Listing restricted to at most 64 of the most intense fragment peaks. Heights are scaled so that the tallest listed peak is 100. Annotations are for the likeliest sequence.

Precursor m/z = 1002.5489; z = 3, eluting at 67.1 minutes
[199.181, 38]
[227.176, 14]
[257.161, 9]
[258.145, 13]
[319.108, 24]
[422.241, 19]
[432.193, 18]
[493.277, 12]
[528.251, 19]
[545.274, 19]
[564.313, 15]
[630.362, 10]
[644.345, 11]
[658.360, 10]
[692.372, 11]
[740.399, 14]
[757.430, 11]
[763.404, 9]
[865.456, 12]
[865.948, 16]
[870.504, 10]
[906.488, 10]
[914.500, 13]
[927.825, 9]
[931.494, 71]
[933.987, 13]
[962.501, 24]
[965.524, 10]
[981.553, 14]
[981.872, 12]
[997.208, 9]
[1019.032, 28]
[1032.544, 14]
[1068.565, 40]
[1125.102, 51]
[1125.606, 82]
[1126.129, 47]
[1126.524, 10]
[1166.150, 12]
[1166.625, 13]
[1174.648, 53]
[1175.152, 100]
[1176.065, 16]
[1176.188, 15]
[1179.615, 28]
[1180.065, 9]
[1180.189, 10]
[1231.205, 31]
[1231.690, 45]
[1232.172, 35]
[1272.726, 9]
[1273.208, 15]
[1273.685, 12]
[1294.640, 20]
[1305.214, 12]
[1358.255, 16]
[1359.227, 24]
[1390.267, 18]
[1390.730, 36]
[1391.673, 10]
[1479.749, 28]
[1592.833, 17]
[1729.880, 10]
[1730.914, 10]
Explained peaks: y3 = 422.241; y4 = 493.277; y5 = 564.313; y6 = 692.372; y7 = 763.404; y9 = 931.494; y10 = 1032.544; y11 = 1179.615; y12 = 1294.640; y14 = 1479.749; y15 = 1592.833; y16 = 1729.880; y16++ = 865.456; y17++ = 933.987; y18++ = 962.501; y19++ = 1019.032; y20++ = 1068.565; y21++ = 1125.102; y22++ = 1174.648; y23++ = 1231.205; b2 = 227.176; b5 = 545.274; b6 = 658.360; b7 = 757.430; b8 = 870.504; y2-H2O = 257.161; y2-NH3 = 258.145; y22-NH3++ = 1166.150; b5-NH3 = 528.251; b7-NH3 = 740.399; b12-NH3++ = 630.362; a2 = 199.181; int. GNM[Oxidation] = 319.108; int. LGNM[Oxidation] = 432.193; y21++ M+1 = 1125.606; y22++ M+1 = 1175.152
Potential peptides:
#1 LLGNM[Oxidation]IVIVLGHHLGKDFTPAAQAAFQK - almost certain, 99%
Mods: oxidation on M5; Elemental formula: C138H221N37O36S; Theoretical neutral mass: 3004.6321 Da; Share of listed intensity explained: 66%; Bonds covered: 20 of 27; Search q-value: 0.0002; Observed mass: 3004.625 Da; Order taken from the database: G3-M5, G15-K16, P20-A21, F26-K28

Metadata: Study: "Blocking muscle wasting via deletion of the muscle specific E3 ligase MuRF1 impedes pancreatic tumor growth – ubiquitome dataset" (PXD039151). Biological source: Mus musculus. Recorded for this sample: material: tibialis anterior muscle (pooled); extract: diGly (K-ε-GG) ubiquitin remnant peptide enrichment. The digesting enzyme was trypsin. The instrument was Orbitrap Fusion Lumos, and the fragmentation method was HCD.